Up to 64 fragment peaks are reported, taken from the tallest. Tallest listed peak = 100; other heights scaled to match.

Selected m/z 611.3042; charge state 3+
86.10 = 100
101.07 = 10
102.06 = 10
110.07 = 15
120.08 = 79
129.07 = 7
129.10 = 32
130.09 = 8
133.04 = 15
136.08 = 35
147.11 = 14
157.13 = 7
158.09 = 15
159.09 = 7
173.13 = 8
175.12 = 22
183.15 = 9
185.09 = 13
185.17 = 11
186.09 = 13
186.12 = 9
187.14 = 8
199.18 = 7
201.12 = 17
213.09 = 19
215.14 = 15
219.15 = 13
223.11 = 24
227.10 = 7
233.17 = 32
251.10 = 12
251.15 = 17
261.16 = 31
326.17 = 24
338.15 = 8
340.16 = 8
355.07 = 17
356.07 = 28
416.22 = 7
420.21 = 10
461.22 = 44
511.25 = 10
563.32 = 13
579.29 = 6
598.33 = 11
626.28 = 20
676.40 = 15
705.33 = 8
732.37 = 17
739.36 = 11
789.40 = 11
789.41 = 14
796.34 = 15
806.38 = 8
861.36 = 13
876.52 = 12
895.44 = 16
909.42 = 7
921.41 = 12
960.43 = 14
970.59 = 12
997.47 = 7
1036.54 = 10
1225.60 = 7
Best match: AHEIQGC(+57.02)LALLN(+0.98)SYNK (secure)
Modified residues: carbamidomethylation on C7 and deamidation on N12; Formula: C79H126N22O26S; Error: -1.5 ppm; Intensity explained: 33%; Bond coverage: 9 of 15; Protein: 2-methylcitrate dehydratase (SMACR_01359, A0A8S8ZW27); Protein's organism: Sordaria macrospora; Observed mass: 1830.891 Da; Order taken from the database: A1-E3, I4-Q5, G6-C7, A9-L10, S13-Y14
Identified fragments: immonium L/I 86.10; immonium Q 101.07; immonium E 102.06; immonium H 110.07; y1-H2O 129.10; y1-NH3 130.09; immonium C(cam) 133.04; immonium Y 136.08; y1 147.11; y2 261.16; b3 338.15; y4 511.25; b5 579.29; y5 626.28; y6 739.36; b7 796.34; b8 909.42

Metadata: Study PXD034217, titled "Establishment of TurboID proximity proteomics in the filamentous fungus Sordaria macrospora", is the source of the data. The sample originates from Sordaria macrospora. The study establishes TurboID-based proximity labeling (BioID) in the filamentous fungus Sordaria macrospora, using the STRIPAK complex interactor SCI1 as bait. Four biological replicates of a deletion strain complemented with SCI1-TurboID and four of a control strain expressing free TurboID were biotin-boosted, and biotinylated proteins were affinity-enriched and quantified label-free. Sample details: material: mycelium; medium: Sordaria Westergaard's medium with 50 nM biotin and 40 mg/L arginine; time: 4 days growth; treatment: biotin boost 10 µM, 30 min; extract: biotin affinity purification (Strep-Tactin). Digestion of the proteins employed trypsin. Spectra were acquired on Q Exactive HF. Note that fragments of known charge are reported as if singly charged.